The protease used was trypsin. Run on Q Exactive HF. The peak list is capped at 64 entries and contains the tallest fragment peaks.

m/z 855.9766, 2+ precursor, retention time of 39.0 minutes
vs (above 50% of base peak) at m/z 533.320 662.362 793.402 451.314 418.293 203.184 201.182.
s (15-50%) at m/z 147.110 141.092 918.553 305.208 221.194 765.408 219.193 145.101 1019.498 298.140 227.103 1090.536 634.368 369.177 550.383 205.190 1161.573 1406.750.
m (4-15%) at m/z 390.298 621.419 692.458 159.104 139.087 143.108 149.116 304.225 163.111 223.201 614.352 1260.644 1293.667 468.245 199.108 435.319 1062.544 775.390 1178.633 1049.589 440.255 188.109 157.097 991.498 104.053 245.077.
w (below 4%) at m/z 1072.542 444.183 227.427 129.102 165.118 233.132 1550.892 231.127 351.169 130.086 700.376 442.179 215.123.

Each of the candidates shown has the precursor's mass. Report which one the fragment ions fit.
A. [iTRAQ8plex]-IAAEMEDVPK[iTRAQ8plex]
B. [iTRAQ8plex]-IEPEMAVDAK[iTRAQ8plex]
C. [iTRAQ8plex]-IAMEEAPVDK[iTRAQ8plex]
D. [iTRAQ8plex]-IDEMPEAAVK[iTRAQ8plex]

(D)

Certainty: 99%
Explained peaks: imm(M) (104.053), internal PE-CO (199.108), internal PE (227.103), internal DE (245.077), internal PEA (298.140), intact tag (305.208), internal PEAA (369.177), a1+ (390.298), b1+ (418.293), y1+ (451.314), internal PEAAV (468.245), b2+ (533.320), y2+ (550.383), y3+ (621.419), a3+ (634.368), b3+ (662.362), y4+ (692.458), a4+ (765.408), b4-H2O+ (775.390), b4+ (793.402), y6+ (918.553), a6+ (991.498), b6+ (1019.498), y7+ (1049.589), a7+ (1062.544), b7+ (1090.536), b8+ (1161.573), y8+ (1178.633), b9+ (1260.644), y9+ (1293.667)